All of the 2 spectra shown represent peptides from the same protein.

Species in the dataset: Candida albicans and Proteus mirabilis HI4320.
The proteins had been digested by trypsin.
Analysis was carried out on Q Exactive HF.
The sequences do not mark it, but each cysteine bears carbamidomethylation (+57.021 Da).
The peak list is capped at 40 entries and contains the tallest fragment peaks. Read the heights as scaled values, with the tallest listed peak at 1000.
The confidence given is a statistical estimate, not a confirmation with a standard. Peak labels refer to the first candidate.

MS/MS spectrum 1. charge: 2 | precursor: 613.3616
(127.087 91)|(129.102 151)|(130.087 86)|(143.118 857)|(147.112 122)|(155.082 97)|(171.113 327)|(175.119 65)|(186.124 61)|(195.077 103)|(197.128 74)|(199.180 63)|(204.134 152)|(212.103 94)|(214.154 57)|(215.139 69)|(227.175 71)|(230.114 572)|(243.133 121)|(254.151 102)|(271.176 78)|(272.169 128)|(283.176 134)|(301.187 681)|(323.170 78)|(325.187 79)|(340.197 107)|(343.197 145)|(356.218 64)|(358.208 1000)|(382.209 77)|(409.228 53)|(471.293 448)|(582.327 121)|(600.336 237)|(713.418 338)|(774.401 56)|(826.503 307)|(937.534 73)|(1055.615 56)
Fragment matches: y1 = 147.112; y2 = 204.134; y3 = 301.187; y4 = 358.208; y5 = 471.293; y6 = 600.336; y7 = 713.418; y8 = 826.503; y10 = 1055.615; b2 = 171.113; y1-H2O = 129.102; y1-NH3 = 130.087; y2-H2O = 186.124; y3-H2O = 283.176; y4-H2O = 340.197; y6-H2O = 582.327; y9-NH3 = 937.534; b3-H2O = 254.151; b4-H2O = 382.209; a2 = 143.118; internal-GP-CO = 127.087; internal-GP = 155.082; internal-IT-H2O = 197.128; internal-LL-CO = 199.180; internal-GPG = 212.103; internal-IT = 215.139; internal-LL = 227.175; internal-TQ = 230.114; internal-LE = 243.133; internal-IGPG = 325.187; internal-ITQ = 343.197; internal-LLE = 356.218
Candidate: GITQLLEIGPGK
Probability correct: 0.99

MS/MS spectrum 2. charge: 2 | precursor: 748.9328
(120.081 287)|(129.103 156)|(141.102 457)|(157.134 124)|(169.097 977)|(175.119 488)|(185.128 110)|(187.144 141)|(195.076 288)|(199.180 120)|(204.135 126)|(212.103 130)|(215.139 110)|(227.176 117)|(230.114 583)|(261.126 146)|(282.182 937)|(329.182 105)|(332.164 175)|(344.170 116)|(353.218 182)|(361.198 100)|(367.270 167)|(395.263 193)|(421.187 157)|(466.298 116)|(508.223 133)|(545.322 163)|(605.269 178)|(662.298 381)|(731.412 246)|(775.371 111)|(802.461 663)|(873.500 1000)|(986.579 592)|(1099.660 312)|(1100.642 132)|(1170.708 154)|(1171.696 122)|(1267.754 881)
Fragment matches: y1 = 175.119; y2 = 361.198; y4 = 545.322; y6 = 731.412; y7 = 802.461; y8 = 873.500; y9 = 986.579; y10 = 1099.660; y11 = 1170.708; y12 = 1267.754; b2 = 230.114; y2-NH3 = 344.170; b2-H2O = 212.103; internal-PA-CO = 141.102; internal-AL-CO = 157.134; internal-PA = 169.097; internal-AL = 185.128; internal-LL-CO = 199.180; internal-LL = 227.176; internal-PAL = 282.182; internal-AASV = 329.182; internal-PALL = 395.263
Candidate: TQPALLAASVAIWR
Probability correct: 0.99

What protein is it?
Malonyl CoA-acyl carrier protein transacylase (fabD, B4ETC8, Proteus mirabilis).

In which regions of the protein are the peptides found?
TQPALLAASVAIWR (62-75), GITQLLEIGPGK (268-279).

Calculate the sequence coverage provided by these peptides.
26 of its 310 residues (8%).